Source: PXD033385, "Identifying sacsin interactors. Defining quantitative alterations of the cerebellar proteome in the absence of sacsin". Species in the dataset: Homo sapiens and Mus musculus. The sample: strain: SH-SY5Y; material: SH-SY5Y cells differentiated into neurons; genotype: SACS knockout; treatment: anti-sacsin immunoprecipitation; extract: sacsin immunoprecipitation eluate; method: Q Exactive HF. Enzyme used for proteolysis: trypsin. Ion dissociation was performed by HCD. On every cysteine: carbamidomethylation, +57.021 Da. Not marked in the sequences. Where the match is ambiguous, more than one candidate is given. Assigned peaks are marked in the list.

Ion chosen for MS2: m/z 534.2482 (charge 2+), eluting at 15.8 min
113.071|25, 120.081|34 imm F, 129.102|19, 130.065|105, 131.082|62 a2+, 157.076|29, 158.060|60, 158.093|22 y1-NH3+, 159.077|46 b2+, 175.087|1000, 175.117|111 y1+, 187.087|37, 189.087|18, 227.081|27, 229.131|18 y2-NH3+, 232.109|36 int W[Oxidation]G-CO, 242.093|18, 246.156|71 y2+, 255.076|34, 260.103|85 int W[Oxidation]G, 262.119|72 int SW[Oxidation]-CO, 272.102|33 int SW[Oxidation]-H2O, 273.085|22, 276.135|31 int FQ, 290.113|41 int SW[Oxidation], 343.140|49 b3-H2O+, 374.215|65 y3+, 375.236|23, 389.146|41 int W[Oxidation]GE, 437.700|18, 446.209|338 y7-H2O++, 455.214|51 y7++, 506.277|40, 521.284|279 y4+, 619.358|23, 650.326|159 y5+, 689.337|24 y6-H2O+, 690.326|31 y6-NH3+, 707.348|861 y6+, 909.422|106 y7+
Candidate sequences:
- ASW[Oxidation]GEFQAR | 90%
Mods: oxidation on W3; Chemical formula: C47H66N14O15; Monoisotopic mass: 1066.4832 Da; Intensity explained: 64%; Backbone bonds with an ion: 7 of 8; Residues whose order the peaks leave open: A1-S2